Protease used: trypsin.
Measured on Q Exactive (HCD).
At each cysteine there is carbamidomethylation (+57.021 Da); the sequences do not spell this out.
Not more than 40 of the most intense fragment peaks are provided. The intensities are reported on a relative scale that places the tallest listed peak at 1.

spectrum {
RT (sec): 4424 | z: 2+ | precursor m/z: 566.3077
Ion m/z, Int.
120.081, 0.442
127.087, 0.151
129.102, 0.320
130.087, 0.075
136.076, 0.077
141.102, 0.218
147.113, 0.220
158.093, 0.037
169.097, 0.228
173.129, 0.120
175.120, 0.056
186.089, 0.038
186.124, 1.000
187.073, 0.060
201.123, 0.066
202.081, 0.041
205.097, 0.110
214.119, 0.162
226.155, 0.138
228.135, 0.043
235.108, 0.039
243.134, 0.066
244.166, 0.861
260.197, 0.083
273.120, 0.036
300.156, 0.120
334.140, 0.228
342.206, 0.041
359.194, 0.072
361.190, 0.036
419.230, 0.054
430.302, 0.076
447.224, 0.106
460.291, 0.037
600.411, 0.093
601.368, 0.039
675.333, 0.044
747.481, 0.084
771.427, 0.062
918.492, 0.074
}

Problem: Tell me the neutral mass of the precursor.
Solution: In daltons, 1130.601, from (m/z − 1.00728) × 2.

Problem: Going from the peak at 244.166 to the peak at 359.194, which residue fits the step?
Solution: Gap of 115.028 observed, consistent with residue mass 115.027 for aspartate (D).

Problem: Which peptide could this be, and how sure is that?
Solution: NVFGELIDPK, secure

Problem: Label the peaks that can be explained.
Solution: 186.12 = a2, 244.17 = y2, 120.08 = imm(F), 129.10 = y1-18, 334.14 = internal-FGE, 147.11 = y1, 214.12 = b2, 226.16 = y2-18, 300.16 = internal-GEL, 205.10 = internal-FG, 447.22 = internal-FGEL, 130.09 = y1-17, 918.49 = y8, 359.19 = y3, 243.13 = internal-EL, 771.43 = y7, 187.07 = internal-GE, 342.21 = internal-LID, 361.19 = b3

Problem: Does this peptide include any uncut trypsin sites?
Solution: None present.

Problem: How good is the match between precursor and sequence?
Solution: The calculated m/z is 566.3059, so the error is +3.2 ppm.